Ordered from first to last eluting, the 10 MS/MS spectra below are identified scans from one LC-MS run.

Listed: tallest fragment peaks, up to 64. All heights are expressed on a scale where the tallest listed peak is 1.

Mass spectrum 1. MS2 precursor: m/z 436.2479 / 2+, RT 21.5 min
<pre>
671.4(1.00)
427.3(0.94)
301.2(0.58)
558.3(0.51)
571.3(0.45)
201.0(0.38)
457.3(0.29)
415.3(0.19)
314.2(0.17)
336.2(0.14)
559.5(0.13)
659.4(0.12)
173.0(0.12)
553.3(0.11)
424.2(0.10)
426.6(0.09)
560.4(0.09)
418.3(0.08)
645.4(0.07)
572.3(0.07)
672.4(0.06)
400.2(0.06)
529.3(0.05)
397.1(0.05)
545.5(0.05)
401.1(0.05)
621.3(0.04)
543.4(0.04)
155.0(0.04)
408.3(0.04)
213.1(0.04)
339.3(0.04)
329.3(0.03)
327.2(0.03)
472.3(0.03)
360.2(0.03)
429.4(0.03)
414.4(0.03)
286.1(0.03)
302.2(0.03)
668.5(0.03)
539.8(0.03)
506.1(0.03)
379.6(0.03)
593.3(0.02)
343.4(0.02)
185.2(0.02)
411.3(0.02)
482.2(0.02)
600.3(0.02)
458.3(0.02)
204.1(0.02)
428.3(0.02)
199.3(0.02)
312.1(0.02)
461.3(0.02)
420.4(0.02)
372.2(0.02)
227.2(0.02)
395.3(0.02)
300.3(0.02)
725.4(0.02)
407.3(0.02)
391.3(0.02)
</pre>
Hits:
  AELTGVPGK - 0.99
Annotation: 173.0 -> a2+; 201.0 -> b2+; 204.1 -> y2+; 286.1 -> a3+; 301.2 -> y3+; 314.2 -> b3+; 336.2 -> y7++; 397.1 -> b4-H2O+; 400.2 -> y4+; 415.3 -> b4+; 427.3 -> prec-H2O++; 457.3 -> y5+; 458.3 -> y5+ iso1; 472.3 -> b5+; 553.3 -> b6-H2O+; 558.3 -> y6+; 571.3 -> b6+; 572.3 -> b6+ iso1; 668.5 -> b7+; 671.4 -> y7+; 672.4 -> y7+ iso1; 725.4 -> b8+

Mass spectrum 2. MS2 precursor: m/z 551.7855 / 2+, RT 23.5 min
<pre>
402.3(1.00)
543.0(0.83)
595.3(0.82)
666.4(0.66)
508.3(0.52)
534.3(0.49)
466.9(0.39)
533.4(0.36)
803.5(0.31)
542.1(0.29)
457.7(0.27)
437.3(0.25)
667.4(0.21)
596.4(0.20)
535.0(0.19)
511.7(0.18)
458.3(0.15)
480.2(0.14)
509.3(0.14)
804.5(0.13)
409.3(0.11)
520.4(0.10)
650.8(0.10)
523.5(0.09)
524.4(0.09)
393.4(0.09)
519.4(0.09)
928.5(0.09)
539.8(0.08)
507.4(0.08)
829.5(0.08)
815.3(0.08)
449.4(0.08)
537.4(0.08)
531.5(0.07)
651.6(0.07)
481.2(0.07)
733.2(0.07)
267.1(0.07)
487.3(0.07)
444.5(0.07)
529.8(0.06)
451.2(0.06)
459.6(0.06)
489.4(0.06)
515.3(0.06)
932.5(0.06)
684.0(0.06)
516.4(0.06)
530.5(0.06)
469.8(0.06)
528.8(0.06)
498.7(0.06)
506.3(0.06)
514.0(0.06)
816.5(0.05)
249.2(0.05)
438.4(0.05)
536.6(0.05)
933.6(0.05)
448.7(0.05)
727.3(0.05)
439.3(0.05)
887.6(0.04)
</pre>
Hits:
  GLEHASGYIR - 0.99
Annotation: 393.4 -> y7-H2O++; 402.3 -> y7++; 409.3 -> a4+; 437.3 -> b4+; 438.4 -> b4+ iso1; 451.2 -> y3+; 466.9 -> y8++; 508.3 -> y4+ or b5+; 523.5 -> y9++; 543.0 -> prec-H2O++; 595.3 -> y5+; 596.4 -> y5+ iso1; 666.4 -> y6+; 667.4 -> y6+ iso1; 803.5 -> y7+; 804.5 -> y7+ iso1; 815.3 -> b8+; 816.5 -> b8+ iso1; 928.5 -> b9+; 932.5 -> y8+

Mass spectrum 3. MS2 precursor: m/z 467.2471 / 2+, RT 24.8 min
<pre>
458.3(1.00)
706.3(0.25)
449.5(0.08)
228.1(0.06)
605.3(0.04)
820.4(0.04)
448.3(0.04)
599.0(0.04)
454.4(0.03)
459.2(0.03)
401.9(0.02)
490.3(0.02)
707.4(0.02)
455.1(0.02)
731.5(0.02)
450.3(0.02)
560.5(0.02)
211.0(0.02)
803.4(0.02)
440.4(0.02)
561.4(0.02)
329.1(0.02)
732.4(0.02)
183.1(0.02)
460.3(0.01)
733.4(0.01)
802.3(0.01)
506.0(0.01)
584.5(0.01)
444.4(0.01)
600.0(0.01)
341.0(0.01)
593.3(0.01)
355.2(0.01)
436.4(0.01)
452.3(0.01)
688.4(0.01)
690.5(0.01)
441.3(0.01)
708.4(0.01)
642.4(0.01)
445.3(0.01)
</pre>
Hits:
  LNTDELTK - 0.98
Annotation: 228.1 -> b2+; 401.9 -> y7-H2O++; 458.3 -> prec-H2O++; 605.3 -> y5+; 706.3 -> y6+; 707.4 -> y6+ iso1; 820.4 -> y7+

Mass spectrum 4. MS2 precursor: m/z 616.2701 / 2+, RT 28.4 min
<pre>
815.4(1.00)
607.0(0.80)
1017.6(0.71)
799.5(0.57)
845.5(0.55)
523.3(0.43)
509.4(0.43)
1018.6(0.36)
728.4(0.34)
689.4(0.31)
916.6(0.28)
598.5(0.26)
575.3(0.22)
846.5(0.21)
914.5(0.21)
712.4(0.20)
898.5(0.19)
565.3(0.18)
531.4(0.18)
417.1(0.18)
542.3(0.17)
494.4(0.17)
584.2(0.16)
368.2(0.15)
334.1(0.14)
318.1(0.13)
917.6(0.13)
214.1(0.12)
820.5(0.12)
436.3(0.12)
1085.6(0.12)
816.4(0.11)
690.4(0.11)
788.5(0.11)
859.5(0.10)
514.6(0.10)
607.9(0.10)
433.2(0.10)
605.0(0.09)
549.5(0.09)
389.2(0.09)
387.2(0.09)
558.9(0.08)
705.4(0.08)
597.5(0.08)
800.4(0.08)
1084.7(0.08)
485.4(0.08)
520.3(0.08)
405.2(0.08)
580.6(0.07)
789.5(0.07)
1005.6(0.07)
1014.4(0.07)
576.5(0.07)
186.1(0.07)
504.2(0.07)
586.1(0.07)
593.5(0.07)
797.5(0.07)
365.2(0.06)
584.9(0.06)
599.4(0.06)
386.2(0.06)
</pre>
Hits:
  ADMVSYEAM(+15.99)AK - 0.99
Annotation: 318.1 -> b3+; 365.2 -> y3+; 389.2 -> a4+; 417.1 -> b4+; 436.3 -> y4+; 504.2 -> b5+; 523.3 -> y9++; 565.3 -> y5+; 607.0 -> prec-H2O++; 728.4 -> y6+; 797.5 -> y7-H2O+; 815.4 -> y7+; 816.4 -> y7+ iso1; 914.5 -> y8+; 1014.4 -> b9+; 1085.6 -> b10+

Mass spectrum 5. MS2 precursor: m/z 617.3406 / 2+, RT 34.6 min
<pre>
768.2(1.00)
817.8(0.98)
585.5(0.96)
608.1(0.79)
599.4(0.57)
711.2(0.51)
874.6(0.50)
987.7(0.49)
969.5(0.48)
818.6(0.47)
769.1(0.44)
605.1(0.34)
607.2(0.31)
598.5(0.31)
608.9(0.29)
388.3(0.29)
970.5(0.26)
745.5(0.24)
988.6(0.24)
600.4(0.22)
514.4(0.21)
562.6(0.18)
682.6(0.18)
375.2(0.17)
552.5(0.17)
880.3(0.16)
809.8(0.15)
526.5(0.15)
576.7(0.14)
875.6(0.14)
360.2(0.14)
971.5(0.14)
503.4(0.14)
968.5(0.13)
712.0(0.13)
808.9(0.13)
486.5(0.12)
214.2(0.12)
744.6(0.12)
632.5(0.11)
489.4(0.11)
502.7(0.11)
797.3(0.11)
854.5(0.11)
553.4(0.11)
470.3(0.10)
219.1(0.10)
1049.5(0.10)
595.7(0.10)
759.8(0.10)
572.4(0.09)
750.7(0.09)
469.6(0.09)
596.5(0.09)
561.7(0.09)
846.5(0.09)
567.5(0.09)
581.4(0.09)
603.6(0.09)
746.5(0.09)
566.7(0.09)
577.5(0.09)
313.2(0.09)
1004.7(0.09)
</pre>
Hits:
  M(+15.99)VLEIEDIKK - 0.99
Annotation: 219.1 -> a2+; 360.2 -> b3+; 388.3 -> y3+; 489.4 -> b4+; 503.4 -> y4+; 608.1 -> prec-H2O++; 632.5 -> y5+; 745.5 -> y6+; 746.5 -> y6+ iso1; 846.5 -> b7+; 874.6 -> y7+; 875.6 -> y7+ iso1; 987.7 -> y8+; 988.6 -> y8+ iso1

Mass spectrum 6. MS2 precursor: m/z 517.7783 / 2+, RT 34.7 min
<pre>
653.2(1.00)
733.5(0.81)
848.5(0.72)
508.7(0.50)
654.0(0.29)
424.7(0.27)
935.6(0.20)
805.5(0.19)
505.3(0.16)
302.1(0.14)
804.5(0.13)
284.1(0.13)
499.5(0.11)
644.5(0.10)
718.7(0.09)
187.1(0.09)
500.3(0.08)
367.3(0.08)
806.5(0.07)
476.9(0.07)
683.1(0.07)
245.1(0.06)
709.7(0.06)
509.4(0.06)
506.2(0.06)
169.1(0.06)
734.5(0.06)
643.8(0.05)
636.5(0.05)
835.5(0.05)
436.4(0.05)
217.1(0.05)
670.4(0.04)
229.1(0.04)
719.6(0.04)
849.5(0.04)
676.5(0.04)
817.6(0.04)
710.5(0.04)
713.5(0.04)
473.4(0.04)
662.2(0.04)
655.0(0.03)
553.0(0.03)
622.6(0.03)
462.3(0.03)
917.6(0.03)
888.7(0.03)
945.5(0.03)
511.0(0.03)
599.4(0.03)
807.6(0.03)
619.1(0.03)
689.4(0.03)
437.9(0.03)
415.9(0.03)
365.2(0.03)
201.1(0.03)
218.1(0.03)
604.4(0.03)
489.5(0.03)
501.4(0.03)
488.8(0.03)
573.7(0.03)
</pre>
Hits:
  VSDPSLAFAK - 0.99
Annotation: 169.1 -> b2-H2O+; 187.1 -> b2+; 284.1 -> b3-H2O+; 302.1 -> b3+; 365.2 -> y3+; 367.3 -> y7++; 424.7 -> y8++; 436.4 -> y4+; 508.7 -> prec-H2O++; 599.4 -> b6+; 636.5 -> y6+; 670.4 -> b7+; 733.5 -> y7+; 734.5 -> y7+ iso1; 817.6 -> b8+; 848.5 -> y8+; 849.5 -> y8+ iso1; 917.6 -> y9-H2O+; 935.6 -> y9+

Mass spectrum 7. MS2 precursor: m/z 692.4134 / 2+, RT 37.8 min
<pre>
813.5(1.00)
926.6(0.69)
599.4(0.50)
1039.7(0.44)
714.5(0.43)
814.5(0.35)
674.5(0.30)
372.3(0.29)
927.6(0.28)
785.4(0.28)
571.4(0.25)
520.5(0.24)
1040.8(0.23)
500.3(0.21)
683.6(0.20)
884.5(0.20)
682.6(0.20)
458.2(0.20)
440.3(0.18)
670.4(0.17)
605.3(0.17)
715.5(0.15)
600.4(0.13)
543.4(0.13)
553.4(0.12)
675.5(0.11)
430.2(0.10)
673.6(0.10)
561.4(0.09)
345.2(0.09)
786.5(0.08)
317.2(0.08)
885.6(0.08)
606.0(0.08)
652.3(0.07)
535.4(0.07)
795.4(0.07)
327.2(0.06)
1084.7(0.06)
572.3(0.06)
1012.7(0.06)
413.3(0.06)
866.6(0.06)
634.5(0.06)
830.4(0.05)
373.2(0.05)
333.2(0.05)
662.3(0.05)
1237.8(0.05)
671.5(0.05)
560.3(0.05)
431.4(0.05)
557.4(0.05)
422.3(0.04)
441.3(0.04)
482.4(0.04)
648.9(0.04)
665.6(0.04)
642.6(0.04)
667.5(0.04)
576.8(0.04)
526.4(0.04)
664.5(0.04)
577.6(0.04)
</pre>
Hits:
  SSGILIVDVKPQK - 0.99
Annotation: 317.2 -> a4+; 327.2 -> b4-H2O+; 345.2 -> b4+; 372.3 -> y3+; 373.2 -> y3+ iso1; 430.2 -> a5+; 440.3 -> b5-H2O+; 441.3 -> b5-H2O+ iso1; 458.2 -> b5+; 482.4 -> y4-H2O+; 500.3 -> y4+; 520.5 -> y9++; 543.4 -> a6+; 553.4 -> b6-H2O+; 571.4 -> b6+; 572.3 -> b6+ iso1; 599.4 -> y5+; 600.4 -> y5+ iso1; 605.3 -> y11++; 648.9 -> y12++; 670.4 -> b7+; 671.5 -> b7+ iso1; 683.6 -> prec-H2O++; 714.5 -> y6+; 715.5 -> y6+ iso1; 785.4 -> b8+; 786.5 -> b8+ iso1; 795.4 -> y7-H2O+; 813.5 -> y7+; 814.5 -> y7+ iso1; 866.6 -> b9-H2O+; 884.5 -> b9+; 885.6 -> b9+ iso1; 926.6 -> y8+; 927.6 -> y8+ iso1; 1012.7 -> b10+; 1039.7 -> y9+; 1040.8 -> y9+ iso1; 1237.8 -> b12+

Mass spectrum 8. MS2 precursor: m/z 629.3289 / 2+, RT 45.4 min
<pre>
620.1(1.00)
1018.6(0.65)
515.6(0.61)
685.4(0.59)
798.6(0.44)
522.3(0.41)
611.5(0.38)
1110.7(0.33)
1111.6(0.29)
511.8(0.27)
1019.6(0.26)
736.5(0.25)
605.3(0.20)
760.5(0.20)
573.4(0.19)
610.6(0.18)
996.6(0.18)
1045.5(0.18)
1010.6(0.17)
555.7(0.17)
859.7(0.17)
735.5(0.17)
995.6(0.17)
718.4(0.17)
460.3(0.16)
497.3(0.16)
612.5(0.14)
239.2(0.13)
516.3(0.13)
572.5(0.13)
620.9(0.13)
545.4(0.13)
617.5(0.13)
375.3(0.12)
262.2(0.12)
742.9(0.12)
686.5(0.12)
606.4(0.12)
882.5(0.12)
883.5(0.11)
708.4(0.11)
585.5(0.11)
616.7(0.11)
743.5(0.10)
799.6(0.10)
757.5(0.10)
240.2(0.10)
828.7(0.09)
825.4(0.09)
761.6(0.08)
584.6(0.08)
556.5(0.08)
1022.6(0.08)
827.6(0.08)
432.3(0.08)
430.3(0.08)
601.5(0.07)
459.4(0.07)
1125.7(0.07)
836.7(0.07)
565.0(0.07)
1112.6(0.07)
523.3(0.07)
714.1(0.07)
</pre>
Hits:
  (-17.03)-QKGYLYFIDK - 0.99
Annotation: 240.2 -> b2+; 262.2 -> y2+; 375.3 -> y3+; 432.3 -> a4+; 460.3 -> b4+; 522.3 -> y4+; 523.3 -> y4+ iso1; 545.4 -> a5+; 565.0 -> y9-H2O++; 573.4 -> b5+; 620.1 -> prec-H2O++; 685.4 -> y5+; 686.5 -> y5+ iso1; 708.4 -> a6+; 718.4 -> b6-H2O+; 736.5 -> b6+; 798.6 -> y6+; 799.6 -> y6+ iso1; 996.6 -> b8+; 1018.6 -> y8+; 1019.6 -> y8+ iso1

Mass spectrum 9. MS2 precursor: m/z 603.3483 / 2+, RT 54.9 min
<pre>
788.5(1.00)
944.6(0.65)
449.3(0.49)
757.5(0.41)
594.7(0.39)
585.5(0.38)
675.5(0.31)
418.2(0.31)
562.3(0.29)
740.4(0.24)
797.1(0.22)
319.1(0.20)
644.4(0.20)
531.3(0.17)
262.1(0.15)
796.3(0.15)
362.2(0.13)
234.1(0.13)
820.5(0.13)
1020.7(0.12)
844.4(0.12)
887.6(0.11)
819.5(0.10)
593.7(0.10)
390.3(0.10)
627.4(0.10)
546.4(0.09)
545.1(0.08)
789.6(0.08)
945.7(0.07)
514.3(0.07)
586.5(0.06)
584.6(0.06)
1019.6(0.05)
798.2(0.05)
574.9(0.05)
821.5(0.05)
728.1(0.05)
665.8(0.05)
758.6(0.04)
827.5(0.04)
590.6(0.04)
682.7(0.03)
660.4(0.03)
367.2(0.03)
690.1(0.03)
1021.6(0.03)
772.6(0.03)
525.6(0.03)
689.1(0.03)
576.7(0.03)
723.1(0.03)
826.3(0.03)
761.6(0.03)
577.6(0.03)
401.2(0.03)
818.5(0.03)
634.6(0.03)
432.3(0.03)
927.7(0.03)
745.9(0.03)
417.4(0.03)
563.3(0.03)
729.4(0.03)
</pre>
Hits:
  NFGVLILSTNK - 0.99
Annotation: 234.1 -> a2+; 262.1 -> b2+; 319.1 -> b3+; 362.2 -> y3+; 390.3 -> a4+; 401.2 -> b4-NH3+; 418.2 -> b4+; 432.3 -> y4-NH3+; 449.3 -> y4+; 514.3 -> b5-NH3+; 531.3 -> b5+; 546.4 -> y10++; 562.3 -> y5+; 563.3 -> y5+ iso1; 594.7 -> prec-H2O++; 627.4 -> b6-NH3+; 644.4 -> b6+; 675.5 -> y6+; 740.4 -> b7-NH3+; 757.5 -> b7+; 758.6 -> b7+ iso1; 788.5 -> y7+; 789.6 -> y7+ iso1; 827.5 -> b8-NH3+; 844.4 -> b8+; 887.6 -> y8+; 944.6 -> y9+

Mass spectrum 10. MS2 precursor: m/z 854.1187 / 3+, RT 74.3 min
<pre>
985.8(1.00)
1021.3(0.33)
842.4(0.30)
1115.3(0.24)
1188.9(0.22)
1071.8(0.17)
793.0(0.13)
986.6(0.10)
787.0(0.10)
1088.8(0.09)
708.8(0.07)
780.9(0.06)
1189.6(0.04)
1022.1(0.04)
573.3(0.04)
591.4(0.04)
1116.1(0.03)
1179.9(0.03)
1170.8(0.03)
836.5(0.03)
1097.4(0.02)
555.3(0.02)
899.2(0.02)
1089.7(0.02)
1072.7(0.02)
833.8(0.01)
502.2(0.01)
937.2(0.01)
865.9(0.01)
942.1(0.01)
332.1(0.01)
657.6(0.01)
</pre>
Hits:
  ALFSTAPSLVQEAEEKEIEDLIK - 0.90
Annotation: 573.3 -> b6-H2O+; 793.0 -> y21+++; 842.4 -> b16-H2O++; 985.8 -> y17++; 1021.3 -> y18++; 1071.8 -> y19++; 1097.4 -> b11-H2O+; 1115.3 -> b11+; 1116.1 -> b11+ iso1; 1188.9 -> y21++

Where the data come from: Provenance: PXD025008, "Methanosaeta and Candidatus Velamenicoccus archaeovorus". Conditions of this sample: run type: fraction series; organism: Methanosaeta and Candidatus Velamenicoccus archaeovorus (enrichment culture); material: cells; medium: methanogenic medium with limonene as carbon source; fraction: gel slice 10. For digestion, trypsin was used. The instrument in this experiment was LTQ Orbitrap Velos; ions were fragmented by CID. Expect fragment mass errors of up to 0.5 m/z.